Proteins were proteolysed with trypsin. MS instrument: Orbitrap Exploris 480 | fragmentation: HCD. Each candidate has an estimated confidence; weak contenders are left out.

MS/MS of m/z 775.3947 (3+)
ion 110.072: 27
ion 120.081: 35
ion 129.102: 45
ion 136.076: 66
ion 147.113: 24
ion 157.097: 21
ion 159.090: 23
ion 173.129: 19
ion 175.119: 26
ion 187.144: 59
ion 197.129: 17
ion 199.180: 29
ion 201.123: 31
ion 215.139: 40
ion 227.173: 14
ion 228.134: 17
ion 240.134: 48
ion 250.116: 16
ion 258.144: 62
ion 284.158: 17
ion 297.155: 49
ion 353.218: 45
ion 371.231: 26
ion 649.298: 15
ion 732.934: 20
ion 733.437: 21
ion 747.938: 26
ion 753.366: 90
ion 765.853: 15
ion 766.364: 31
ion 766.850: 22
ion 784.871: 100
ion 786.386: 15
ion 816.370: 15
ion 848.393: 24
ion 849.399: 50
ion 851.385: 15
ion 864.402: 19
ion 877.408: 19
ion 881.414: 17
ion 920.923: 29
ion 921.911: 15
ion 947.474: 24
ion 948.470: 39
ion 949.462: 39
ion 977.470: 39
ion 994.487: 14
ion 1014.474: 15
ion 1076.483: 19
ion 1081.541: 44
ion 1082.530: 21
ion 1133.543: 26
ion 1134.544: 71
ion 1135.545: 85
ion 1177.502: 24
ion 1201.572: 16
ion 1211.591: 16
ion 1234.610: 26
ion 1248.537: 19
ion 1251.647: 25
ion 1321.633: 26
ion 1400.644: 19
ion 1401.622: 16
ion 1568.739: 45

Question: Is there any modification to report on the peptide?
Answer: Yes, it carries methylthio (MMTS) blocking on C11.

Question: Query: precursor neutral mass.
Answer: That works out to 2323.162 Da: (m/z − 1.00728) × 3.

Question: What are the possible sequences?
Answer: GVTILSGQPAC[+45.9877]GLSLQPEGHWK
Est. probability: 99%

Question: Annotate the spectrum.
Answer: immonium H = 110.072 | a2 = 129.102 | y1 = 147.113 | b2 = 157.097 | immonium W = 159.090 | b3-H2O = 240.134 | b3 = 258.144 | int. QPA = 297.155 | b4-H2O = 353.218 | b4 = 371.231 | y6 = 753.366 | y14^2 = 784.871 | y7-NH3 = 864.402 | y16^2 = 877.408 | y17^2 = 920.923 | y18^2 = 977.470 | y9 = 1081.541 | y11-NH3 = 1234.610 | y11 = 1251.647 | y12 = 1400.644 | y14 = 1568.739
Another precursor seems to contribute: AGVSVWVQAVEMDR, charge 2, m/z 773.89; its peaks: y1 = 175.119 | b3 = 228.134 | y5 = 649.298 | y7 = 848.393 | y9 = 1133.543